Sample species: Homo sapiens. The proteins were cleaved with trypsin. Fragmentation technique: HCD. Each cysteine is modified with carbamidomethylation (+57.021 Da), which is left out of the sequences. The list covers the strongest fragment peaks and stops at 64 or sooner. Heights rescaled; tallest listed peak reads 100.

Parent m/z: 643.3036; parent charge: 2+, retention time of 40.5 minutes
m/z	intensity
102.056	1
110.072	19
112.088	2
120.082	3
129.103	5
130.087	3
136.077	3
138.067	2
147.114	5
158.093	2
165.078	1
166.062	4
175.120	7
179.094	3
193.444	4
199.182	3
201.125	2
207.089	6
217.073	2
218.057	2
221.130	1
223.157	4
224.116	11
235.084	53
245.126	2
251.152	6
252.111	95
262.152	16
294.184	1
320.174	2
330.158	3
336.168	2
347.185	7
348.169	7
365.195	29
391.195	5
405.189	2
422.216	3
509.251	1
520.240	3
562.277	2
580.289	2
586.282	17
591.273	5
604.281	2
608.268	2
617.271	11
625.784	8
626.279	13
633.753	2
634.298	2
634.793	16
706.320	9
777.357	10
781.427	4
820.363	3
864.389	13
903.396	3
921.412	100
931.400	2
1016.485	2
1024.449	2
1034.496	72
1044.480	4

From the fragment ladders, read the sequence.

The neutral mass is 1284.593 Da for the 2+ precursor at m/z 643.3036.

y series, C-terminal end first, starting from the mass of water plus a proton (19.018):
y1 175.120: +156.102 = R
y2 262.152: +87.032 = S
y3 391.195: +129.043 = a mass that would fit E
y4 520.240: +129.045 = E
y5 706.320: +186.080 = W
y6 777.357: +71.037 = A
y7 864.389: +87.032 = S
y8 921.412: +57.023 = G
y9 1034.496: +113.084 = L/I
Subtracting the last y ion from MH+: 251.10 = a gap consistent with H + N

For the b series, read from the N-terminus and start from a proton (1.007):
b2 252.111: +251.104 = a gap consistent with H + N
b3 365.195: +113.084 = L/I
b4 422.216: +57.021 = G
b5 509.251: +87.035 = S
b6 580.289: +71.038 = A
b ion 1024.449: +444.160 = residues left unassigned
Step from the last b ion to MH+ less water: 243.14 = a gap consistent with D + K, or R + S

Sequence with mass gaps: [251.104 Da]LGSAWE[129.043 Da]SR. Read L as L or I.

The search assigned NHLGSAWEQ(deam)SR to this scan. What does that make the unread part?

NH weighs 251.102, for the gap of 251.104.
Q(deam) weighs 129.043, for the gap of 129.043.
Its calculated mass is 1284.585 Da, and the precursor gives 1284.593.

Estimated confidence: 0.99
Labelled peaks: [(175.12, "y1"), (262.15, "y2"), (391.20, "y3"), (520.24, "y4"), (706.32, "y5"), (777.36, "y6"), (864.39, "y7"), (921.41, "y8"), (1034.50, "y9"), (586.28, "y10^2"), (252.11, "b2"), (365.20, "b3"), (422.22, "b4"), (509.25, "b5"), (580.29, "b6"), (1024.45, "b9"), (158.09, "y1-NH3"), (245.13, "y2-NH3"), (903.40, "y8-H2O"), (1016.49, "y9-H2O"), (235.08, "b2-NH3"), (347.19, "b3-H2O"), (348.17, "b3-NH3"), (405.19, "b4-NH3"), (562.28, "b6-H2O"), (224.12, "a2"), (634.30, "prec-H2O^2"), (634.79, "prec-NH3^2"), (223.16, "int(HL-CO)"), (251.15, "int(HL)"), (102.06, "imm. E"), (110.07, "imm. H"), (112.09, "imm. R-NH3")]